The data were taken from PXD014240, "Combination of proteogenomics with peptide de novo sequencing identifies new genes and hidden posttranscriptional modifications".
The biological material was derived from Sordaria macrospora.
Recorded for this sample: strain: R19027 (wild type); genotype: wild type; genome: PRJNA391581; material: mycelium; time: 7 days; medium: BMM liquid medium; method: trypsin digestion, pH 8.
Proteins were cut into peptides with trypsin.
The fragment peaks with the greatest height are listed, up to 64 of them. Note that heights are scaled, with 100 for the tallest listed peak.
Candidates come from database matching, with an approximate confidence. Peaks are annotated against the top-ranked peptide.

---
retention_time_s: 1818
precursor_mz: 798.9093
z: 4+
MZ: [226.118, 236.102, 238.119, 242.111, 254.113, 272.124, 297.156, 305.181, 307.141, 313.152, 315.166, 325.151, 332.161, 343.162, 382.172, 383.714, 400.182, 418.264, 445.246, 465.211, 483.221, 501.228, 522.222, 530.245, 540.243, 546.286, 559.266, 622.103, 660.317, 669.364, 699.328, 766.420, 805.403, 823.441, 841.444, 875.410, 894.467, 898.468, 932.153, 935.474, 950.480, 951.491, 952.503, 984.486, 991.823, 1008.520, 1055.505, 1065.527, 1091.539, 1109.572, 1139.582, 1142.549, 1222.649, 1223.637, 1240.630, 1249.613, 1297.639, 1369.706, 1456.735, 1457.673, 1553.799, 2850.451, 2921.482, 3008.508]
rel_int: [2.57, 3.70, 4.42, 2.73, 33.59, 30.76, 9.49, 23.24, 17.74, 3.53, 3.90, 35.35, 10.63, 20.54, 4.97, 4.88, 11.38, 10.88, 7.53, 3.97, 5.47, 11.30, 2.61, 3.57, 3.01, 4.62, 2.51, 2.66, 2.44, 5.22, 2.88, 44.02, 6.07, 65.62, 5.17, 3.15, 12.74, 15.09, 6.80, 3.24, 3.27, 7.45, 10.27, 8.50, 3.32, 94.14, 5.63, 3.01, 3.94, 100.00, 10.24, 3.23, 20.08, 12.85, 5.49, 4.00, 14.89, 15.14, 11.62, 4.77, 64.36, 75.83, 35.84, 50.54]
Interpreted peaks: y3 +SAK (305.181) | y4 +L (418.264) | y7 +GGH (669.364) | y8 +P (766.420) | y8(2+) (383.714) | y9 +G (823.441) | y10 +A (894.467) | y11 +G (951.491) | y12 +G (1008.520) | y13 +T (1109.572) | y14 +L (1222.649) | y15 +F (1369.706) | y16 +S (1456.735) | y17 +P (1553.799) | y18(2+) +K (841.444) | y19(2+) +N (898.468) | y32 (2850.451) | y33 +A (2921.482) | y34 +S (3008.508) | b3 +SPS (272.124) | b4 +A (343.162) | b5 +G (400.182) | b6 +T (501.228) | b13(2+) (530.245) | y13-H2O (1091.539) | y13-H2O(2+) (546.286) | b3-H2O (254.113) | b4-H2O (325.151) | b5-H2O (382.172) | b6-H2O (483.221) | b7-H2O (540.243) | a4 (315.166) | int. AGP (226.118) | int. PSAG (313.152) | int. PSF (332.161) | int. PSFL (445.246)
Leading candidate: SPSAGTGGSGSGRPAVANKPSFLTGGAGPGGHLSAK
Est. probability: 99%
Alternatives: nothing close
Modified residues: none; Molecular formula: C135H218N44O46; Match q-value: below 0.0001; Neutral mass: 3191.608 Da; Order not shown by the fragments: S1-P2, G7-R13, P14-A17, G30-H32, S34-K36